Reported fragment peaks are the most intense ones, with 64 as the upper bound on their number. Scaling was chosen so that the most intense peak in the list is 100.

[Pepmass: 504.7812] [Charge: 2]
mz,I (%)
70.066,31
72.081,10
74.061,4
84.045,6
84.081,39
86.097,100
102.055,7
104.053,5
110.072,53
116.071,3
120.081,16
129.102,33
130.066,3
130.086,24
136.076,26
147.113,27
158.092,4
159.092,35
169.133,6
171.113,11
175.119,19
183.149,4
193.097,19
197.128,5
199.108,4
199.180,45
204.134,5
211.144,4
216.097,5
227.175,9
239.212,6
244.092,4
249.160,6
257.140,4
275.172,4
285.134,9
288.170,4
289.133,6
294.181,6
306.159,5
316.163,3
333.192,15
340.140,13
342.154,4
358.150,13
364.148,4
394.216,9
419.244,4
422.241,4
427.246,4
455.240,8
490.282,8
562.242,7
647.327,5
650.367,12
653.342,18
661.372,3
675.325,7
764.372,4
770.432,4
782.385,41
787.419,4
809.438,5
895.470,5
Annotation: y1 (175.119); y2 (306.159); y3 (419.244); y4 (490.282); y5 (653.342); y6 (782.385); y7 (895.470); b2 (227.175); y1-NH3 (158.092); y2-NH3 (289.133); y6-H2O (764.372); a2 (199.180); int. EYA (364.148); immonium E-H2O (84.045); immonium L/I (86.097); immonium E (102.055); immonium M (104.053); immonium Y (136.076)
ID: LIEYALMR, confident, 99%
Modified residues: none
Mass error: +0.5 ppm
Intensity explained: 39%
Backbone bonds with an ion: 7 of 7
Observed mass: 1007.548 Da
Order not shown by the fragments: none

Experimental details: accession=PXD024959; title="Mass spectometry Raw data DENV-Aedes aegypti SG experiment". The study covers Aedes aegypti and Dengue virus. Digestion of the proteins employed trypsin.